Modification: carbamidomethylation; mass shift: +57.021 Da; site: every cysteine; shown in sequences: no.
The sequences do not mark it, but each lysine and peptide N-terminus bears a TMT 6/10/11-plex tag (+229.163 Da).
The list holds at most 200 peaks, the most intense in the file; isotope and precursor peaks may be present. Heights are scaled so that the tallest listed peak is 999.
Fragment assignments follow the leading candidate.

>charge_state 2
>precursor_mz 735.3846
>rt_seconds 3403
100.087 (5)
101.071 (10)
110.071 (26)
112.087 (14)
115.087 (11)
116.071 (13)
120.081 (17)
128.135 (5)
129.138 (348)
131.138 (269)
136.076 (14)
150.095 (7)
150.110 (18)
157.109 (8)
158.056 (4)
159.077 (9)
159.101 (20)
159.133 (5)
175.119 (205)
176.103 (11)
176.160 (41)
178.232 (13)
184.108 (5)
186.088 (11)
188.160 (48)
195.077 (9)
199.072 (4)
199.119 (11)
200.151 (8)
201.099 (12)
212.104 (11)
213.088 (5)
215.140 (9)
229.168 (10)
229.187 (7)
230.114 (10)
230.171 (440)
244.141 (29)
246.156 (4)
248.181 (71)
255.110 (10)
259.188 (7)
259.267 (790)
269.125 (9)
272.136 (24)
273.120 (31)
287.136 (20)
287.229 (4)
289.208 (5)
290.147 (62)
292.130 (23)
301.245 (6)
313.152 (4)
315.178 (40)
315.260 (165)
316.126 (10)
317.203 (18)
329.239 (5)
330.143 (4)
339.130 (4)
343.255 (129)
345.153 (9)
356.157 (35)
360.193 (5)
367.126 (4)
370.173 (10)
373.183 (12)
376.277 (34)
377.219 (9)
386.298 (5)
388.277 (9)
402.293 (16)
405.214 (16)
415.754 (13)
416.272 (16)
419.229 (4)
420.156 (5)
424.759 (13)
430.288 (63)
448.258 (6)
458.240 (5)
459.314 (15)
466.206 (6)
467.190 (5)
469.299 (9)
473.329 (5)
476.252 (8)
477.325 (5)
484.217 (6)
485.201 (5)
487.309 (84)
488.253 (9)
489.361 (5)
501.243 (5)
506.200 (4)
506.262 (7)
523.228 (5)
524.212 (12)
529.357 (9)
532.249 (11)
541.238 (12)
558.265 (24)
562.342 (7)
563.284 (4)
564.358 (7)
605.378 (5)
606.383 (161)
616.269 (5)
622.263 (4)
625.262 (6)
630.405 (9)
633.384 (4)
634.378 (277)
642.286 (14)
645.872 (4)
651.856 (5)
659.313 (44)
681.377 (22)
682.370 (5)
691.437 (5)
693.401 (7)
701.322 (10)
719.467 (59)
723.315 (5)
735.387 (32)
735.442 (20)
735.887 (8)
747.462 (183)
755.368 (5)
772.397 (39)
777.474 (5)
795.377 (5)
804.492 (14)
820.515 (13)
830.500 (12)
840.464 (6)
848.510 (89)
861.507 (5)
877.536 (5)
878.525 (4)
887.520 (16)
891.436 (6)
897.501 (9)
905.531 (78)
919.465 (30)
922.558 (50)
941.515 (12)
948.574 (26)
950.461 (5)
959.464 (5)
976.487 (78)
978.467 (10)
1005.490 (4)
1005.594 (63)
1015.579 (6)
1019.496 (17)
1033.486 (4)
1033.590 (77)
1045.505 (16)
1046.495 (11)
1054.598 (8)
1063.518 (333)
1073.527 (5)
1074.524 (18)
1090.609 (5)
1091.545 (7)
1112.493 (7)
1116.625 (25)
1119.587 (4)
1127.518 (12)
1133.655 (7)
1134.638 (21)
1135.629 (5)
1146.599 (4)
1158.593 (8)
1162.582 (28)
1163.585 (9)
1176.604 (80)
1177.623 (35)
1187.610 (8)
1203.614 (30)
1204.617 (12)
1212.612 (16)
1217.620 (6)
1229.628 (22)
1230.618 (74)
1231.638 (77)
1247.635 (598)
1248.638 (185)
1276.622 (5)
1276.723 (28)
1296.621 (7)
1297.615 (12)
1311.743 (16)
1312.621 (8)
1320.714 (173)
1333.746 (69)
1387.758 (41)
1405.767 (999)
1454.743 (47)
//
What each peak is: 175.119 [y1 +R], 290.147 [y2 +N[Deamidated]], 622.263 [y5 +GQM[Oxidation]], 723.315 [y6 +T], 1127.518 [y10], 343.255 [b1 +I], 430.288 [b2 +S], 487.309 [b3 +G], 634.378 [b4 +F], 747.462 [b5 +I], 848.510 [b6 +T], 905.531 [b7 +G], 1033.590 [b8 +Q], 157.109 [y1-H2O], 272.136 [y2-H2O], 273.120 [y2-NH3], 373.183 [y3-CH4SO], 420.156 [y3-NH3], 501.243 [y4-CH4SO], 558.265 [y5-CH4SO], 659.313 [y6-CH4SO], 772.397 [y7-CH4SO], 919.465 [y8-CH4SO], 976.487 [y9-CH4SO], 1063.518 [y10-CH4SO], 469.299 [b3-H2O], 830.500 [b6-H2O], 887.520 [b7-H2O], 1015.579 [b8-H2O], 1116.625 [b9-CH4SO], 315.260 [a1], 402.293 [a2], 459.314 [a3], 606.383 [a4], 719.467 [a5], 820.515 [a6], 877.536 [a7], 1005.594 [a8], 735.387 [precursor(2+)], 269.125 [int(TGQ-H2O)], 287.136 [int(TGQ)], 292.130 [int(SGF)], 405.214 [int(SGFI)], 419.229 [int(GFIT)], 101.071 [imm Q], 112.087 [imm R-NH3], 120.081 [imm F], 230.171 [tag ion], 128.135 [tag reporter], 129.138 [tag reporter], 131.138 [tag reporter], 735.887 [precursor(2+)+i]
Proposed sequence: ISGFITGQM[Oxidation]N[Deamidated]R [good, 90%]
Formula: C60[13C]4H105N16[15N]O20S | Precursor mass error: -0.0 ppm | Matched intensity: 44% | Cleavages seen: 10 of 10 | Protein: Uncharacterized protein YhcM (yhcM, P54597) | Neutral mass: 1468.755 Da

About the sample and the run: Biological source: Bacillus subtilis PY79. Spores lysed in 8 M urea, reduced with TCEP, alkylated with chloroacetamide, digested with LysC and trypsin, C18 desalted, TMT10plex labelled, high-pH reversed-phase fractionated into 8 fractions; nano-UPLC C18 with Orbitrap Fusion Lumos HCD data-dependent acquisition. Sample details: strain: PY79; material: mature spores; extract: high pH reversed-phase peptide fraction; fraction: 6. Digestion: trypsin.